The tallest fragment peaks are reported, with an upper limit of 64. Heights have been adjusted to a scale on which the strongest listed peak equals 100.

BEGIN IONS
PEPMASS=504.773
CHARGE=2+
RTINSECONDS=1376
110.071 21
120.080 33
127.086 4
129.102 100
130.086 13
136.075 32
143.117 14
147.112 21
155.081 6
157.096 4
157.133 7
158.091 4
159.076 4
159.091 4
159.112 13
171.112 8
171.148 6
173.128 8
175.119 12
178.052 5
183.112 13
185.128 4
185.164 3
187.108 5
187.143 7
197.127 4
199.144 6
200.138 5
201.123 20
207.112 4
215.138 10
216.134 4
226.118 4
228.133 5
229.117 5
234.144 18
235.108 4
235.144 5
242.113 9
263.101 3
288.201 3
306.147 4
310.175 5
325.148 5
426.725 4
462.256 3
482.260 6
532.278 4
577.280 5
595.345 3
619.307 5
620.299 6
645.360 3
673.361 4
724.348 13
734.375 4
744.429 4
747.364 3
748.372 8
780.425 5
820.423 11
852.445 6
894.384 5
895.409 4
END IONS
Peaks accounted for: 147.112 y1 +K, 234.144 y2 +S, 462.256 y4 +LD, 577.280 y5 +D, 724.348 y6 +F, 852.445 y7 +K, 426.725 y7^2, 157.096 b2 +GV, 130.086 y1-17, 216.134 y2-18, 129.102 a2, 120.080 Imm-F
ID: GVKFDLDSK (confidence 0.99)
Elemental formula: C45H73N11O15
Theoretical neutral mass: 1007.5288 Da
Intensity explained: 39%

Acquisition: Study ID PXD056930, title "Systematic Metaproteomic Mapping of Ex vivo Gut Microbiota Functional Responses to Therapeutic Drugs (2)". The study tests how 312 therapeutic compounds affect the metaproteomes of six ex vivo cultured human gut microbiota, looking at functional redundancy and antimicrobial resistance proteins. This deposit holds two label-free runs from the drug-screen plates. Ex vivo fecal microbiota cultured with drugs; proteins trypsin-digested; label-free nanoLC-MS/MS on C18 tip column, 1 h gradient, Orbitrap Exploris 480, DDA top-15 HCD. Sample conditions: organism: human gut metagenome; material: feces (ex vivo cultured gut microbiota). Protease for the digest: trypsin. The spectra come from Orbitrap Exploris 480, and fragmentation was by HCD.